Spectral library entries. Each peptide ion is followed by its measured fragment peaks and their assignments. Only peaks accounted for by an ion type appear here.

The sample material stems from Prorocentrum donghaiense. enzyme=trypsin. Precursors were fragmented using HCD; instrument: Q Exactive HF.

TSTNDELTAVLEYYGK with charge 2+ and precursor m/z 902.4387
102.055 17 imm. E
129.102 87 y1-H2O
130.086 28 y1-NH3
136.076 100 imm. Y
147.113 49 y1
161.092 26 a2
171.076 37 b2-H2O
186.123 22 y2-H2O
187.107 18 y2-NH3
189.086 35 b2
204.134 65 y2
272.124 24 b3-H2O
331.124 31 internal-TND
359.117 16 internal-NDE
367.196 75 y3
385.246 17 internal-LTAV
530.259 83 y4
659.303 43 y5
772.386 62 y6
871.455 35 y7
942.491 45 y8
1043.540 71 y9
1156.624 34 y10
1285.663 16 y11
P(correct): 0.99

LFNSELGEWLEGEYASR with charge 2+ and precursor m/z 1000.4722
102.055 11 imm. E
120.081 53 imm. F
136.075 8 imm. Y
175.119 26 y1
184.071 7 internal-NS-H2O
202.082 30 internal-NS
217.079 10 internal-SE
233.164 57 a2
243.131 9 internal-EL
261.159 47 b2
262.118 23 internal-FN
262.151 17 y2
300.156 8 internal-ELG
312.154 15 internal-SEL-H2O
313.113 16 internal-NSE-H2O
330.165 12 internal-SEL
331.125 23 internal-NSE
333.187 19 y3
349.149 9 internal-FNS
375.202 22 b3
444.211 19 internal-NSEL
462.237 8 b4
496.251 33 y4
573.267 13 b5-H2O
574.254 16 b5-NH3
591.273 9 b5
625.292 7 y5
682.313 60 y6
811.356 45 y7
924.439 46 y8
1110.518 66 y9
1239.557 18 y10
1278.567 7 y11-H2O
1296.582 100 y11
1409.667 42 y12
1538.710 11 y13
P(correct): 0.99

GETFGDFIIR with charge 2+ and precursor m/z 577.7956
102.055 20 imm. E
120.081 100 imm. F
158.093 7 y1-NH3
159.076 48 a2
175.119 50 y1
177.102 13 internal-FG-CO
187.071 69 b2
205.097 7 internal-FG
221.128 58 internal-TF-CO
249.123 13 internal-TF
270.107 25 b3-H2O
271.175 9 y2-NH3
288.116 18 b3
288.202 16 y2
320.125 10 internal-FGD
401.287 10 y3
548.354 52 y4
663.386 15 y5
720.404 95 y6
867.471 43 y7
968.519 24 y8
P(correct): 0.99